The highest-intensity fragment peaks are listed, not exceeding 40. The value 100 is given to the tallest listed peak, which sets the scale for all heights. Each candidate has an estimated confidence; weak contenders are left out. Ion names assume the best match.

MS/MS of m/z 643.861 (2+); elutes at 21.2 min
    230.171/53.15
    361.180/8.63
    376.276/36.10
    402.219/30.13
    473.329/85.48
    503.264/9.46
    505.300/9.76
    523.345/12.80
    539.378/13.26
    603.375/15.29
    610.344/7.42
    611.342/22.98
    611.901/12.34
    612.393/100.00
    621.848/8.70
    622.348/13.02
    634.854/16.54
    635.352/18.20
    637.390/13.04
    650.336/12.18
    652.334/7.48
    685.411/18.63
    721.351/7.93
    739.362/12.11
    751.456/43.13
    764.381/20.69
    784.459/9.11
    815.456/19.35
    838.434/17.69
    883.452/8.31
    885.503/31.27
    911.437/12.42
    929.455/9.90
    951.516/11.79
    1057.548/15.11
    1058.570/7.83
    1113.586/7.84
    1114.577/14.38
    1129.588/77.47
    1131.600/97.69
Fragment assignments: 376.276 y1; 523.345 y2; 637.390 y3; 784.459 y4; 885.503 y5; 402.219 b2; 503.264 b3; 650.336 b4; 764.381 b5; 911.437 b6; 883.452 a6; 634.854 precursor-H2O(2+); 635.352 precursor-NH3(2+); 230.171 intact tag
Proposed sequence: (+229.16)-GDTFNFK(+229.16) (almost certain)
Modifications: a TMT 6/10/11-plex tag on the N-terminus and a TMT 6/10/11-plex tag on K7
Theoretical neutral mass: 1285.7072 Da
Explained intensity: 30%
Bond coverage: 5 of 6
Neutral mass: 1285.707 Da
Specificity: one end was not made by the enzyme
Order taken from the database: G1-D2

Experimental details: The biological source of the sample is Chlamydomonas reinhardtii. Cells grown in TAP or nitrogen-free TAP under continuous light at 25 °C; extracellular vesicles isolated from culture medium and proteins analysed by LC-MS/MS on an Orbitrap Fusion. Sample details: material: extracellular vesicles from culture medium. For digestion, trypsin was used. Spectra were acquired by HCD fragmentation; the instrument was Orbitrap Fusion.